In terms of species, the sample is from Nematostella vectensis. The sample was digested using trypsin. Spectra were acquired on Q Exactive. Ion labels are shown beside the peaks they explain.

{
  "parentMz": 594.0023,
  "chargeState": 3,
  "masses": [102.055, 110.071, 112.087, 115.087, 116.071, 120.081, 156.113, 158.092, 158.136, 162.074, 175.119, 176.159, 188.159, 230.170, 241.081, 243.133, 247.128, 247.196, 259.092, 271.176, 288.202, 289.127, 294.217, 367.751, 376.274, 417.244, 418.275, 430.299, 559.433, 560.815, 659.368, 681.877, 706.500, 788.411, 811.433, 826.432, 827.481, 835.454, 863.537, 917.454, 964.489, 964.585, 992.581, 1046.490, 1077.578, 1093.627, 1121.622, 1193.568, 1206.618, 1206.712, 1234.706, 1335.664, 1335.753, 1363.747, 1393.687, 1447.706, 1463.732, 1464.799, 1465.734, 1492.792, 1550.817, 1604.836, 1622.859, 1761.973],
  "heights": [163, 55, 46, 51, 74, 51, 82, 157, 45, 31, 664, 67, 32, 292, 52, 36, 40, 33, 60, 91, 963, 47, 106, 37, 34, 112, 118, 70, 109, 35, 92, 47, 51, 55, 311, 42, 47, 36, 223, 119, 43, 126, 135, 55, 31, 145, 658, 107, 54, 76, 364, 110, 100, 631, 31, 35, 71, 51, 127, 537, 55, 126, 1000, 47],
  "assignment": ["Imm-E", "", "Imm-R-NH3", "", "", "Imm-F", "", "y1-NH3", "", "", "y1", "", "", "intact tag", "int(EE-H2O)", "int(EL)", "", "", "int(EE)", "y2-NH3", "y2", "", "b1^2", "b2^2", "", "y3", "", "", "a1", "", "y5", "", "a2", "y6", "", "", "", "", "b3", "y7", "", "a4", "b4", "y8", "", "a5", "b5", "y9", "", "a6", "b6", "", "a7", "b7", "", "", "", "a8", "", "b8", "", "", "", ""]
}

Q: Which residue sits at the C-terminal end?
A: Residue: arginine (R).

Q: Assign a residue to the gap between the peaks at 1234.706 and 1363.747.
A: Taking the difference yields 129.041, in agreement with glutamate (E), residue mass 129.043.

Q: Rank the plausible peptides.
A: (tmt)-K(tmt)FEEELEELR [firm, 99%]

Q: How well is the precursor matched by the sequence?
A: The theoretical value, m/z 594.0013, yields a relative error of +1.7 ppm.

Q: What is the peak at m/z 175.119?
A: The annotation at m/z 175.119 is y1, which stands for the last residue (R), charge 1+.